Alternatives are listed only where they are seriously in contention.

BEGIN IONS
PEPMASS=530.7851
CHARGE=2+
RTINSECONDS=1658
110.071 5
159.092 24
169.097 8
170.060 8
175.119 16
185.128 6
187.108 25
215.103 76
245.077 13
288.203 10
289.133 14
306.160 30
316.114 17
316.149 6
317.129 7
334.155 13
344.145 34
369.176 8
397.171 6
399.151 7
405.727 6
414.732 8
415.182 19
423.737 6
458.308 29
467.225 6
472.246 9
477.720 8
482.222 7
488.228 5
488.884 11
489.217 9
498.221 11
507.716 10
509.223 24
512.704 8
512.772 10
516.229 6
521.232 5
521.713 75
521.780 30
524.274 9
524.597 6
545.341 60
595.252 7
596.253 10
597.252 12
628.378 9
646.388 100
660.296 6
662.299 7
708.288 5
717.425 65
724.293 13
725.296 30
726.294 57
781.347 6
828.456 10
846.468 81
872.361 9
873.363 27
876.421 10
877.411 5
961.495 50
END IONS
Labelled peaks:
- y1 +R, 175.119
- y2 +I, 288.203
- y4 +GL, 458.308
- y5 +S, 545.341
- y6 +T, 646.388
- y7 +A, 717.425
- y8 +E, 846.468
- y8 2+, 423.737
- y9 +D, 961.495
- b2 +VD, 215.103
- b3 +E, 344.145
- b4 +A, 415.182
- b5 +T, 516.229
- y6-H2O, 628.378
- y8-H2O, 828.456
- y8-H2O 2+, 414.732
- y9-H2O 2+, 472.246
- b4-H2O, 397.171
- b5-H2O, 498.221
- a2, 187.108
- a3, 316.149
- precursor-H2O 2+, 521.780
- internal DE, 245.077
- internal DEA, 316.114
Candidates: {"VDEATSGLIR": "very high"}
PTMs: none; Chemical formula: C44H77N13O17; Matched intensity: 56%; Backbone bonds with an ion: 8 of 9

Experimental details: Experimental condition: run type: standard. Method used for fragmentation: HCD. These are synthetic peptides, not a digest.